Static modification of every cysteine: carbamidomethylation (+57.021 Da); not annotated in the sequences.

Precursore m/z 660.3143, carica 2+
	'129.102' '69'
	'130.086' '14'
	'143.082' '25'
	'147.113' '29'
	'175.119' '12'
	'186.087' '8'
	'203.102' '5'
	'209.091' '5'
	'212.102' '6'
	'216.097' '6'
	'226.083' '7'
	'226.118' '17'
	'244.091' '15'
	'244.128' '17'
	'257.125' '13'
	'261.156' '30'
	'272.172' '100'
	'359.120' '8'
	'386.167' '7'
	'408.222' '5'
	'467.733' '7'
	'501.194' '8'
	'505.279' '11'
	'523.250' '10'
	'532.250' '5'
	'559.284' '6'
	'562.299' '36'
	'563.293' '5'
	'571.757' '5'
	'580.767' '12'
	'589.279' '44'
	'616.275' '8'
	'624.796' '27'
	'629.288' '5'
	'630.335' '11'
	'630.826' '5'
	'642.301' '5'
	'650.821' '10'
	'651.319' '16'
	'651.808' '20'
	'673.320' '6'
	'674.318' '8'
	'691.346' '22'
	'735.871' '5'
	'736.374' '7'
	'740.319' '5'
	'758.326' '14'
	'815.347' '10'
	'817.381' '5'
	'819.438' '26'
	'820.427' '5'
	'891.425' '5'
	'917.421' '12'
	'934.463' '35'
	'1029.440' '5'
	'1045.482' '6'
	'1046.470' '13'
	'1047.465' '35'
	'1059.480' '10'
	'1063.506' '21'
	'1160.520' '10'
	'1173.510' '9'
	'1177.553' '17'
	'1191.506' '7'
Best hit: AANEDKEGPFNK
Estimated confidence: 99%
Modifications: none | Bond coverage: 11 of 11 | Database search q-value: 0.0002 | Precursor neutral mass: 1318.614 Da
Matched peaks:
	'129.102' '69' y1-H2O+
	'130.086' '14' y1-NH3+
	'143.082' '25' b2+
	'147.113' '29' y1+
	'175.119' '12' none
	'186.087' '8' internal AN
	'203.102' '5' none
	'209.091' '5' none
	'212.102' '6' none
	'216.097' '6' internal NE-CO
	'226.083' '7' internal NE-H2O
	'226.118' '17' none
	'244.091' '15' internal NE
	'244.128' '17' y2-NH3+
	'257.125' '13' b3+
	'261.156' '30' y2+
	'272.172' '100' none
	'359.120' '8' internal NED
	'386.167' '7' b4+
	'408.222' '5' y3+
	'467.733' '7' y8++
	'501.194' '8' b5+
	'505.279' '11' y4+
	'523.250' '10' y9-H2O++
	'532.250' '5' y9++
	'559.284' '6' none
	'562.299' '36' y5+
	'563.293' '5' none
	'571.757' '5' none
	'580.767' '12' y10-NH3++
	'589.279' '44' y10++
	'616.275' '8' y11-NH3++
	'624.796' '27' y11++
	'629.288' '5' b6+
	'630.335' '11' none
	'630.826' '5' none
	'642.301' '5' none
	'650.821' '10' none
	'651.319' '16' none
	'651.808' '20' precursor-NH3++
	'673.320' '6' none
	'674.318' '8' y6-NH3+
	'691.346' '22' y6+
	'735.871' '5' none
	'736.374' '7' none
	'740.319' '5' b7-H2O+
	'758.326' '14' b7+
	'815.347' '10' b8+
	'817.381' '5' none
	'819.438' '26' y7+
	'820.427' '5' none
	'891.425' '5' none
	'917.421' '12' none
	'934.463' '35' y8+
	'1029.440' '5' none
	'1045.482' '6' y9-H2O+
	'1046.470' '13' y9-NH3+
	'1047.465' '35' none
	'1059.480' '10' b10+
	'1063.506' '21' y9+
	'1160.520' '10' y10-NH3+
	'1173.510' '9' b11+
	'1177.553' '17' y10+
	'1191.506' '7' none

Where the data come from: Digestion of the proteins employed trypsin. Dissociation method: HCD.